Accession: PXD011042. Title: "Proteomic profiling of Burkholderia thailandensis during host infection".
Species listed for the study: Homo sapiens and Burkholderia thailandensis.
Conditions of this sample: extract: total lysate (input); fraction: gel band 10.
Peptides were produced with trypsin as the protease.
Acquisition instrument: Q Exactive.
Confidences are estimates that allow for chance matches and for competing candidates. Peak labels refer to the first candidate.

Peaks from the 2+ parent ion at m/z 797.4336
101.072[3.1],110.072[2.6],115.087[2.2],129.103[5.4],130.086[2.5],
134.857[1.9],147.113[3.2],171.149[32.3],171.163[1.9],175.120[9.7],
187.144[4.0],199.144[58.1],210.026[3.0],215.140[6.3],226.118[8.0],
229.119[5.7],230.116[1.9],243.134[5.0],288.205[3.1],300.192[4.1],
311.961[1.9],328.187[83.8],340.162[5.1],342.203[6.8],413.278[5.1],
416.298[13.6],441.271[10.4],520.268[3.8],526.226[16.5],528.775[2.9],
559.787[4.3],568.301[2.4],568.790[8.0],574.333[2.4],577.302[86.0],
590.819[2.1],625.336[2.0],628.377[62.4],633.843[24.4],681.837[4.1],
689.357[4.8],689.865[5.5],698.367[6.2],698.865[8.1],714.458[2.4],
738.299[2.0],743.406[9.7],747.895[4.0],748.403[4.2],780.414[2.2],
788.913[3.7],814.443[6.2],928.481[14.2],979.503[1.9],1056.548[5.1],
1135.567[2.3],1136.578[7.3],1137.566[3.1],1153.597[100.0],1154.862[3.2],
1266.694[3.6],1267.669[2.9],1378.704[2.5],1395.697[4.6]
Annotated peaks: 175.120 = y1 +R; 288.205 = y2 +I; 416.298 = y3 +K; 628.377 = y5 +PD; 743.406 = y6 +D; 814.443 = y7 +A; 928.481 = y8 +N; 1056.548 = y9 +Q; 528.775 = y9²⁺; 1153.597 = y10 +P; 577.302 = y10²⁺; 1266.694 = y11 +L; 633.843 = y11²⁺; 698.367 = y12²⁺ +E; 747.895 = y13²⁺ +V; 199.144 = b2 +VV; 328.187 = b3 +E; 441.271 = b4 +L; 520.268 = y9-NH3²⁺; 1136.578 = y10-NH3; 568.301 = y10-H2O²⁺; 568.790 = y10-NH3²⁺; 625.336 = y11-NH3²⁺; 1378.704 = y12-NH3; 689.357 = y12-H2O²⁺; 171.149 = a2; 300.192 = a3; 413.278 = a4; 788.913 = precursor-NH3²⁺; 215.140 = EL-CO internal; 226.118 = PQ internal; 229.119 = VE internal; 243.134 = EL internal; 340.162 = PQN internal; 342.203 = VEL internal; 526.226 = PQNAD internal; 101.072 = Imm-Q; 689.865 = y12-H2O²⁺ 13C; 698.865 = y12²⁺ 13C; 748.403 = y13²⁺ 13C
Candidate sequences:
1) VVELPQNADPDKIR - 0.99
Formula: C69H116N20O23; Error: +0.3 ppm; Matched intensity: 91%; Bonds covered: 12 of 13; From protein: Hsp20/alpha crystallin family protein (C7S16_0142, A0AAW9D370); Organism: Burkholderia thailandensis; Measured neutral mass: 1592.853 Da; Order not fixed by the main ion series: P10-D11